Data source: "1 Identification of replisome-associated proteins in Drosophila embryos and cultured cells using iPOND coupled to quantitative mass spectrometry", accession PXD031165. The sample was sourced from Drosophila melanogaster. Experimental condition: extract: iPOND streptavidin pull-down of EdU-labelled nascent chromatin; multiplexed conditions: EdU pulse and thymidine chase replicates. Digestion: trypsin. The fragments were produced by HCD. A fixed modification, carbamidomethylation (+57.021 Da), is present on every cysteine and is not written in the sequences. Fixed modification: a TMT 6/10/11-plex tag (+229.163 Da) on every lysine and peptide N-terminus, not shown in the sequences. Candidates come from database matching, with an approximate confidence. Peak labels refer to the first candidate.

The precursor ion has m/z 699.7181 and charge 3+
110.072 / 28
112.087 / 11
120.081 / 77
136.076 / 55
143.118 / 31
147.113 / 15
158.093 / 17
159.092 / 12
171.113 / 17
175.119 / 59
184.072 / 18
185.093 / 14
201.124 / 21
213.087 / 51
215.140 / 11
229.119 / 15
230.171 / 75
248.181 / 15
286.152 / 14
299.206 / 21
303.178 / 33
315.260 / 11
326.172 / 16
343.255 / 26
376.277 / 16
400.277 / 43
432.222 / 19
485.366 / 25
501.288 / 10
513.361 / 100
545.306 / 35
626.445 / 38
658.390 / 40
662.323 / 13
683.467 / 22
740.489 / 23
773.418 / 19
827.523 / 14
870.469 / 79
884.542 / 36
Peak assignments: {"175.119": "y1 +R", "303.178": "y2 +Q", "432.222": "y3 +E", "545.306": "y4 +L", "658.390": "y5 +I", "773.418": "y6 +D", "870.469": "y7 +P", "343.255": "b1 +I", "400.277": "b2 +G", "513.361": "b3 +I", "626.445": "b4 +I", "683.467": "b5 +G", "740.489": "b6 +G", "827.523": "b7 +S", "884.542": "b8 +G", "158.093": "y1-NH3", "286.152": "y2-NH3", "315.260": "a1", "485.366": "a3", "143.118": "internal-GI-CO", "171.113": "internal-GI", "185.093": "internal-DP-CO", "201.124": "internal-LD-CO", "213.087": "internal-DP", "229.119": "internal-LD", "326.172": "internal-PDI", "112.087": "immonium R-NH3", "230.171": "whole tag"}
Candidate: IGIIGGSGLDDPDILEQR, probability 99%
Precursor mass error: +0.4 ppm | Matched intensity: 76% | Cleavages seen: 15 of 17 | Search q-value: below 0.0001 | Protein match: S-methyl-5'-thioadenosine phosphorylase (Mtap, Q9V813) | Species: Drosophila melanogaster | Observed mass: 2096.132 Da | Residues the ladder does not order: L9-D11